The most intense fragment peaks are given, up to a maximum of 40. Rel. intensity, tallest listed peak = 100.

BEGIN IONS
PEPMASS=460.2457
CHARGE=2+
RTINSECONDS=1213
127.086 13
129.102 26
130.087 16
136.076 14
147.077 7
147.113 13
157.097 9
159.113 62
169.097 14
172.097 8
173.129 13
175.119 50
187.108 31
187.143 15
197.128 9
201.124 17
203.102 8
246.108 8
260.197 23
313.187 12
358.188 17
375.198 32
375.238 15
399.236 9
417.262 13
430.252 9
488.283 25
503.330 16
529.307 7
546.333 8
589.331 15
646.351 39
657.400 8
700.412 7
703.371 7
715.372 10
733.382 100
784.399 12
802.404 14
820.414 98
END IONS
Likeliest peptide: VSSGTIAER
Chance of being right: 0.99
PTMs: none | Theoretical neutral mass: 918.4771 Da | Intensity explained: 62% | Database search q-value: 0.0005 | From protein: Arylsulfatase (GCM10007049_00420, A0A918PJ17) | Residues: 141-149 | Measured neutral mass: 918.477 Da | Order taken from the database: A7-E8
What each peak is: a2 = 159.113; b2-H2O = 169.097; y1 = 175.119; b2 = 187.108; internal-SGT = 246.108; y7-H2O++ = 358.188; y3 = 375.198; y4 = 488.283; y5 = 589.331; y6 = 646.351; y7-H2O = 715.372; y7 = 733.382; y8-H2O = 802.404; y8 = 820.414

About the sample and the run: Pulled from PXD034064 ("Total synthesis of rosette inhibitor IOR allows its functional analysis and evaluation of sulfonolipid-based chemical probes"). Proteolysis was carried out with trypsin.